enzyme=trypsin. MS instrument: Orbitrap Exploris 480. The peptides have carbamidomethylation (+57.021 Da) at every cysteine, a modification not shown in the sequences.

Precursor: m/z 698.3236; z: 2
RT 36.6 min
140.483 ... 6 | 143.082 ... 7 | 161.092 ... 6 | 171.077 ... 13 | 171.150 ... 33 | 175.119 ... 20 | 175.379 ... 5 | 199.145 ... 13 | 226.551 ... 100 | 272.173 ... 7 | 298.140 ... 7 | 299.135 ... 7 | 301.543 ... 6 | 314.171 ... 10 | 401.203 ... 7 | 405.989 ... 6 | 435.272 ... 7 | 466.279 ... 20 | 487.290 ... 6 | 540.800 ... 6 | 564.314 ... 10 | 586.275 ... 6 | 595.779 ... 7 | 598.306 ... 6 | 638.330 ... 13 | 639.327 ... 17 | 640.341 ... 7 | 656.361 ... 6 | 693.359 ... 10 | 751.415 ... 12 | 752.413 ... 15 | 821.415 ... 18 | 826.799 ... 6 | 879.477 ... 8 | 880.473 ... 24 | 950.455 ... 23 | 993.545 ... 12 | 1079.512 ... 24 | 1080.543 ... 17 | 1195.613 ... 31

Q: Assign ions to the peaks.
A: {"175.119": "y1", "435.272": "y3", "564.314": "y4", "693.359": "y5", "821.415": "y6", "950.455": "y7", "1079.512": "y8", "171.077": "b2-H2O", "299.135": "b3-H2O", "161.092": "a2"}

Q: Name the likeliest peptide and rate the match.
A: STQEEQEEFLR
Confidence in the match: confident, 99%

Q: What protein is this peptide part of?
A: SNF2-family ATP dependent chromatin remodeling factor snf21 (DAEQUDRAFT_765988, A0A165PYP1, Daedalea quercina), residues 1060 to 1070; number of other genes with the same peptide: 1.

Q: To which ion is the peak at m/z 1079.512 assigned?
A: That's y8 at m/z 1079.512, in other words the last 8 residues (EEQEEFLR), charge 1+.